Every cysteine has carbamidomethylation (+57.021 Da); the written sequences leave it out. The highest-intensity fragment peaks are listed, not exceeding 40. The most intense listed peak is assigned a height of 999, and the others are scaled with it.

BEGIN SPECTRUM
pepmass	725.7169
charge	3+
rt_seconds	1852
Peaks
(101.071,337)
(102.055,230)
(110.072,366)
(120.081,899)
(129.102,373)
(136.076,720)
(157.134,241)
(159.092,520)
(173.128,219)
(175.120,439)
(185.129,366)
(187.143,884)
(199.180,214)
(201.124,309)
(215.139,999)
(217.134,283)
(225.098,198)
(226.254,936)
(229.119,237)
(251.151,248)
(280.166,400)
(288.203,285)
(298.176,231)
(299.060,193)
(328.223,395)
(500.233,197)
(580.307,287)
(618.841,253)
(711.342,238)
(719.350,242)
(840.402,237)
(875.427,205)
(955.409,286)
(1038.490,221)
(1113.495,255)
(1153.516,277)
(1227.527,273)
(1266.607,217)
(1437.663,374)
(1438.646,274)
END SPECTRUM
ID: TLILPSLPLNSADEMYELR, probability 0.99
Formula: C97H159N23O31S
Calculated mass: 2174.1293 Da
Mass error: -0.2 ppm
Backbone bonds with an ion: 11 of 18
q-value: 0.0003
Neutral mass: 2174.129 Da
Annotated peaks:
- E immonium, 102.055
- Y immonium, 136.076
- int SL-CO, 173.128
- y1, 175.120
- a2, 187.143
- int SL, 201.124
- b2, 215.139
- int LPS-H2O, 280.166
- y2, 288.203
- int LPS, 298.176
- b3, 328.223
- y4, 580.307
- y5, 711.342
- y12^2+, 719.350
- y6, 840.402
- y7, 955.409
- y9, 1113.495
- y10, 1227.527
- y12, 1437.663

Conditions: The sample was digested using trypsin. Spectra from Orbitrap Exploris 480.